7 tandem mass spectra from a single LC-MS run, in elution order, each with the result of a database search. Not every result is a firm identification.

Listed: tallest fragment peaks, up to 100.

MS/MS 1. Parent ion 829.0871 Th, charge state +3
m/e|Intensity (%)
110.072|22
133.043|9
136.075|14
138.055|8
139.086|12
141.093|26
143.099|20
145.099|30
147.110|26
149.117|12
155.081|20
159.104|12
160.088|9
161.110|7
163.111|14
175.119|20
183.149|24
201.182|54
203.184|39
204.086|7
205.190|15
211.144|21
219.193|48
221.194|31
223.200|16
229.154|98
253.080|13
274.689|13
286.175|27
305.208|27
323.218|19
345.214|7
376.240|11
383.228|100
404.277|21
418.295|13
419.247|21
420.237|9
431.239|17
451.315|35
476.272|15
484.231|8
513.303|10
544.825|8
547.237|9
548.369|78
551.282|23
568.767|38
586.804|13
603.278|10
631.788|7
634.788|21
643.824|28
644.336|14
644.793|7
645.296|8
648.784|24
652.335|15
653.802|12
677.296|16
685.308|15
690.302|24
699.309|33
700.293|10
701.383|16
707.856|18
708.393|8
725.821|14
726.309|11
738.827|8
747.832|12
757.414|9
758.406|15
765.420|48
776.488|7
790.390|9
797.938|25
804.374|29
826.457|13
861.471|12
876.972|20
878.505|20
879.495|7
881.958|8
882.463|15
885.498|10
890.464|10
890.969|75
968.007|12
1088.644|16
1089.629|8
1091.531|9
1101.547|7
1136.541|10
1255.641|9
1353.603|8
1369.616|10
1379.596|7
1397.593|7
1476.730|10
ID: [iTRAQ8plex]-IRDGN[Deamidated]C[Carbamidomethyl]DC[Carbamidomethyl]TPLLGC[Carbamidomethyl]PK[iTRAQ8plex] (98%)
What each peak is: 133.043 (C(cam) immonium), 274.689 (y2²⁺), 345.214 (b3²⁺), 418.295 (b1), 431.239 (b5²⁺), 451.315 (y1), 544.825 (y7²⁺), 548.369 (y2), 568.767 (b7²⁺), 648.784 (b8²⁺), 690.302 (b9-H2O²⁺), 699.309 (b9²⁺), 708.393 (y3), 738.827 (b10-H2O²⁺), 747.832 (b10²⁺), 765.420 (y4), 804.374 (b11²⁺), 861.471 (b5), 878.505 (y5), 1088.644 (y7), 1369.616 (a9), 1379.596 (b9-H2O), 1397.593 (b9)

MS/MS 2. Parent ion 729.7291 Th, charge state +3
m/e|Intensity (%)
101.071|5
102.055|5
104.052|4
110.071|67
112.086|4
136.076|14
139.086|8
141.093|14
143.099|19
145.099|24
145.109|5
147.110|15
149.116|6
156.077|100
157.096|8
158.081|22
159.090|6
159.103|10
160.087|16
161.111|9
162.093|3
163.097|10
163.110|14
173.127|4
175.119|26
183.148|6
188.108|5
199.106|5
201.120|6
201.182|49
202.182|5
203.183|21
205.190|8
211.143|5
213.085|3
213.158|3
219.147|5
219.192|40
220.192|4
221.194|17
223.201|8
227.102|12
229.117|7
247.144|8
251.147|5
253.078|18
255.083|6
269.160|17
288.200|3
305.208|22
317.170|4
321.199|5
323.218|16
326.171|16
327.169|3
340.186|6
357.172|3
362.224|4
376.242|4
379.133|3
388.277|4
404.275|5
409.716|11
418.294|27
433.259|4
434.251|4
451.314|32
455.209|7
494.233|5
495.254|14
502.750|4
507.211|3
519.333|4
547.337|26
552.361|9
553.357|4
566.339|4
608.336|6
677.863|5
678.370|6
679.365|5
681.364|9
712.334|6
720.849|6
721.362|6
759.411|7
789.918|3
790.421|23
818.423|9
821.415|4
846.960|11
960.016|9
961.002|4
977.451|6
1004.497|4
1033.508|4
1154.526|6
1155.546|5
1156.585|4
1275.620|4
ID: [iTRAQ8plex]-LEPDEGK[iTRAQ8plex]SDLPELH (99%)
What each peak is: 102.055 (E immonium), 110.071 (H immonium), 156.077 (y1), 251.147 (y2-H2O), 269.160 (y2), 326.171 (internal-DLP), 340.186 (internal-LPE), 418.294 (b1), 455.209 (internal-DLPE), 495.254 (y4), 547.337 (b2), 608.336 (y5), 759.411 (b4), 790.421 (b9²⁺), 846.960 (b10²⁺), 960.016 (b12²⁺)

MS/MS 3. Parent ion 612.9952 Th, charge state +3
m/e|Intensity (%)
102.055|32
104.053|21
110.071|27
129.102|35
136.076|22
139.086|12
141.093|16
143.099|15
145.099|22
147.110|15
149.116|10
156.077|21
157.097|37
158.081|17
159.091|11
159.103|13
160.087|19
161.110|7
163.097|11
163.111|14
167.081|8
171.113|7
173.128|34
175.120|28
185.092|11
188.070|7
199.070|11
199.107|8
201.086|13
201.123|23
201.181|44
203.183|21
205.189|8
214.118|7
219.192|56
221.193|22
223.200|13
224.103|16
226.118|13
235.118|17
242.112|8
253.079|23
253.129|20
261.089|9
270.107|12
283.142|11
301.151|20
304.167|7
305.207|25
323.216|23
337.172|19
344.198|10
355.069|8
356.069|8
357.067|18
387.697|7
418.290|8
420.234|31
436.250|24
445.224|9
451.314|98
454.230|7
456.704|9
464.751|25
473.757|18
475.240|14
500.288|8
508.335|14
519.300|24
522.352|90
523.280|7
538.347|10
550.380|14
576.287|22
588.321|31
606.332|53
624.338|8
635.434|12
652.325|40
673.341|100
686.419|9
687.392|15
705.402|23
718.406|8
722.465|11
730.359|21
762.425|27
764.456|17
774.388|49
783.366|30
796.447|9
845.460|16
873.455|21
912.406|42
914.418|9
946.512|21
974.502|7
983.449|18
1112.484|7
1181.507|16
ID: [iTRAQ8plex]-MSEMEAESLAK[iTRAQ8plex] as its M+3 isotope (99%)
What each peak is: 102.055 (E immonium), 104.053 (M immonium), 436.250 (b1), 451.314 (y1), 522.352 (y2), 523.280 (b2), 624.338 (a3), 635.434 (y3), 652.325 (b3), 722.465 (y4), 783.366 (b4), 912.406 (b5), 983.449 (b6), 1112.484 (b7), 1181.507 (b8-H2O)

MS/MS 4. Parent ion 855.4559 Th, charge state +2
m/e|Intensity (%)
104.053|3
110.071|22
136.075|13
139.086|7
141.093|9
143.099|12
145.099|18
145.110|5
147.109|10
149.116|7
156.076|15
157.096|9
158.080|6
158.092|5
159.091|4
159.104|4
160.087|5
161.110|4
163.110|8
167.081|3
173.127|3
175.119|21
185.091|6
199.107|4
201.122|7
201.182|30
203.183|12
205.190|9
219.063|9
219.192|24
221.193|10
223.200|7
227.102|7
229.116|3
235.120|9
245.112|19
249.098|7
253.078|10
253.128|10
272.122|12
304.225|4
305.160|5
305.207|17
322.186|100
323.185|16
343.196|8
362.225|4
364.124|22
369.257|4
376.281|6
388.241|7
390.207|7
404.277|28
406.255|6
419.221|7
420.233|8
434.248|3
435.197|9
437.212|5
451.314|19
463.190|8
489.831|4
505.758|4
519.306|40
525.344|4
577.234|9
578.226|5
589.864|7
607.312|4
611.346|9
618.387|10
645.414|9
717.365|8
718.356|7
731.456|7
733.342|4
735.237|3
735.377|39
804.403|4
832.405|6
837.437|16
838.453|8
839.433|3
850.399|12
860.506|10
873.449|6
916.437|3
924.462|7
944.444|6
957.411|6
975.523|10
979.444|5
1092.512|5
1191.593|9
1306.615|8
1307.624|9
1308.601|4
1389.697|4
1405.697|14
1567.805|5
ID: [iTRAQ8plex]-VDVLEN[Deamidated]QAVDFR (99%)
What each peak is: 158.092 (y1-NH3), 175.119 (y1), 305.160 (y2-NH3), 322.186 (y2), 376.281 (a1), 404.277 (b1), 437.212 (y3), 519.306 (b2), 607.312 (y5), 717.365 (y6-H2O), 718.356 (y6-NH3), 731.456 (b4), 735.377 (y6), 832.405 (y7-H2O), 850.399 (y7), 860.506 (b5), 975.523 (b6), 979.444 (y8), 1092.512 (y9), 1191.593 (y10), 1306.615 (y11), 1307.624 (y11 M+1)

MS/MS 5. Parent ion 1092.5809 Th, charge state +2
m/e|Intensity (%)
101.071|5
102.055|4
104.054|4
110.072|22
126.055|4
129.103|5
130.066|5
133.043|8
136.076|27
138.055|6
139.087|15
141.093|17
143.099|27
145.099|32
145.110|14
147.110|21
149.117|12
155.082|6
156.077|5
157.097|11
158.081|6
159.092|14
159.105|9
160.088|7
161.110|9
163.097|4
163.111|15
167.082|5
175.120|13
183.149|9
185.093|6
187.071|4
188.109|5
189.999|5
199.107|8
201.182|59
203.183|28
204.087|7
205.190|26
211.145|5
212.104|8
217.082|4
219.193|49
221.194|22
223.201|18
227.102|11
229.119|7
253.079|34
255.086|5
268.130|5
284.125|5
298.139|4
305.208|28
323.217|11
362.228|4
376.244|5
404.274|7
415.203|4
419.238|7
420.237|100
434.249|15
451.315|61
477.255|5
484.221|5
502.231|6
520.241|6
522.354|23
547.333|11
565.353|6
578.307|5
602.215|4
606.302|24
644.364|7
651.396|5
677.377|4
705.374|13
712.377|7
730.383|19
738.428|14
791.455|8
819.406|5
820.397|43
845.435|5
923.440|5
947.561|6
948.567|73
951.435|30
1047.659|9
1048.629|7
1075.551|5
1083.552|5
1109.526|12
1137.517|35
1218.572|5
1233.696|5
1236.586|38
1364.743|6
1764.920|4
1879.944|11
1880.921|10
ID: [iTRAQ8plex]-N[Deamidated]GEVDMWVPLSEAK[iTRAQ8plex] (99%)
What each peak is: 102.055 (E immonium), 104.054 (M immonium), 159.092 (W immonium), 420.237 (b1), 451.315 (y1), 477.255 (b2), 522.354 (y2), 578.307 (a3), 606.302 (b3), 651.396 (y3), 677.377 (a4), 705.374 (b4), 738.428 (y4), 820.397 (b5), 845.435 (y12-H2O²⁺), 923.440 (a6), 948.567 (y6), 951.435 (b6), 1109.526 (a7), 1137.517 (b7), 1218.572 (b8-H2O), 1233.696 (y8), 1236.586 (b8), 1364.743 (y9), 1764.920 (y13)

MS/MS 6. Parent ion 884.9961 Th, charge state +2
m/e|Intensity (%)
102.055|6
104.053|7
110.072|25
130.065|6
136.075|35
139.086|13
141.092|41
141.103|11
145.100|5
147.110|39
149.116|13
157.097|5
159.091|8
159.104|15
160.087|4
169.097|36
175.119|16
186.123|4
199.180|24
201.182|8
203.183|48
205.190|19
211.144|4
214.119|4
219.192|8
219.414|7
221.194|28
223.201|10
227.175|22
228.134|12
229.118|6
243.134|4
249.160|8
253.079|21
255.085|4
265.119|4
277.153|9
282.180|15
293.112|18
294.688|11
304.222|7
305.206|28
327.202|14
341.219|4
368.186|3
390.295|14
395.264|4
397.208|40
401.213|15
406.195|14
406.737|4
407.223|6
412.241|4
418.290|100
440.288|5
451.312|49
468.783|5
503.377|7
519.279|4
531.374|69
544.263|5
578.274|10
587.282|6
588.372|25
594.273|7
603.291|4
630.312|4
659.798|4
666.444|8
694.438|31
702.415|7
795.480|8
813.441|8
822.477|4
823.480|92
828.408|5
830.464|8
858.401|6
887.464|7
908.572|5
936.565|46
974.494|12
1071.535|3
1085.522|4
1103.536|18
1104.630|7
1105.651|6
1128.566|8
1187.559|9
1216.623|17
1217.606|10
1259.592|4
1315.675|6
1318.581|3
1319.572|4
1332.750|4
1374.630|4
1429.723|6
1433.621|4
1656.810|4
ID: IIINVIESGSQTLPER (90%)
What each peak is: 102.055 (E immonium), 175.119 (y1), 199.180 (a2), 227.175 (b2), 401.213 (y3), 666.444 (b6), 887.464 (y8), 974.494 (y9), 1085.522 (y10-H2O), 1103.536 (y10), 1216.623 (y11), 1315.675 (y12), 1429.723 (y13)

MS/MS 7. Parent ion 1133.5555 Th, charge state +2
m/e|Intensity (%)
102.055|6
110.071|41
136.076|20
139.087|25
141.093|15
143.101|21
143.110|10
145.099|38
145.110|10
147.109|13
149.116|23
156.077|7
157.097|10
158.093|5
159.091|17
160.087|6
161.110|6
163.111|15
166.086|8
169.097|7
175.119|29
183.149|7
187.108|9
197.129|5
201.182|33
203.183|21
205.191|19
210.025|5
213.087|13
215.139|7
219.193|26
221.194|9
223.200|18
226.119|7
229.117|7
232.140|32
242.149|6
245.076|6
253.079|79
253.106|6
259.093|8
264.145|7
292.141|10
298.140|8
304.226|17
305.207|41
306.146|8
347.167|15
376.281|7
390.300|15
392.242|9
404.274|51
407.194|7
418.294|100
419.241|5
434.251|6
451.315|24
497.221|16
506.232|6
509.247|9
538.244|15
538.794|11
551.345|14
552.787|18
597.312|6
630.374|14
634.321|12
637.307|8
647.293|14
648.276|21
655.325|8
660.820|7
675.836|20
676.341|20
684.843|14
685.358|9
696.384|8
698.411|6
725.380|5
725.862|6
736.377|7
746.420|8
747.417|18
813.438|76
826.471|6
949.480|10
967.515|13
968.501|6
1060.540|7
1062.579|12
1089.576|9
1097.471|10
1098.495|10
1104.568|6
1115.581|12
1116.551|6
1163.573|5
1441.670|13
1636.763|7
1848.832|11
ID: [iTRAQ8plex]-LPDLPITN[Deamidated]FTSDWNDGR (30%); alternatively [iTRAQ8plex]-LPDLPITNFTSDWN[Deamidated]DGR (20%)
Positional isomers that this scan does not fully resolve.
What each peak is under the best match: 158.093 (y1-NH3), 159.091 (W immonium), 175.119 (y1), 232.140 (y2), 347.167 (y3), 390.300 (a1), 418.294 (b1), 630.374 (b3), 647.293 (y5), 648.276 (y11-H2O²⁺), 1097.471 (y9), 1636.763 (y14), 1848.832 (y16)

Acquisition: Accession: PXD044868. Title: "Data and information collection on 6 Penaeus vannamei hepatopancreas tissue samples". Source organism: Penaeus vannamei. The sample: material: hepatopancreas; treatment: white spot syndrome virus infection; time: 12 h post infection. Proteolytic enzyme: trypsin. The data come from Q Exactive HF.